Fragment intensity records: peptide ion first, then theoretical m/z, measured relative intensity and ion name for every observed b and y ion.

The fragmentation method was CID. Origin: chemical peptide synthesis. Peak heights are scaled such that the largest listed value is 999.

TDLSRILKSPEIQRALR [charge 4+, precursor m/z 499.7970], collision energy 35
217.082  40 b2
288.203  10 y2
328.198  50 y8+++
330.166  20 b3
357.209  40 y9+++
378.746  120 y6++
400.237  40 b7++
437.602  10 y11+++
443.267  40 y7++
464.285  20 b8++
475.296  30 y12+++
491.793  70 y8++
507.801  20 b9++
527.330  30 y13+++
535.309  200 y9++
556.327  300 b10++
573.299  20 b5
594.035  999 y15+++
599.357  220 y10++
608.023  20 b16+++
620.848  40 b11++
632.378  410 y16+++
655.899  40 y11++
686.383  30 b6
712.441  20 y12++
799.467  60 b7
927.562  10 b8

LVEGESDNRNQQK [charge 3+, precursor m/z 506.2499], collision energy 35
213.160  80 b2
342.202  10 b3
394.212  20 y6++
495.242  20 y8++
588.274  120 y10++
652.795  999 y11++
702.329  50 y12++

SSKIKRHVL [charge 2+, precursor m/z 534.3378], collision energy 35
231.170  20 y2
303.166  30 b3
368.229  30 y3
383.258  10 y6++
416.250  140 b4
419.256  170 b7++
447.306  100 y7++
468.791  999 b8++
490.822  50 y8++
524.330  180 y4
652.425  200 y5
700.446  50 b6
765.509  110 y6
837.505  40 b7

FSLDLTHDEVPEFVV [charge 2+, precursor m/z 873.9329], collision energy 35
364.223  20 y3
590.318  649 y5
689.387  20 y6
692.325  40 b12++
756.883  40 y13++
765.859  559 b13++
815.393  879 b14++
1058.479  30 b9
1157.547  999 b10
1383.643  30 b12
1530.711  30 b13

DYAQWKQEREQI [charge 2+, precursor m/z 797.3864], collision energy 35
279.098  140 b2
350.135  110 b3
460.717  20 b7++
465.754  10 y7++
478.193  80 b4
545.304  240 y4
558.793  80 y8++
603.289  40 b9++
622.823  90 y9++
658.341  220 y10++
664.273  170 b5
667.810  80 b10++
674.347  320 y5
731.839  270 b11++
739.873  999 y11++
802.405  210 y6
920.426  90 b7
930.500  559 y7
1049.469  80 b8
1116.580  490 y8
1205.570  60 b9
1244.638  60 y9
1315.675  20 y10
1334.612  60 b10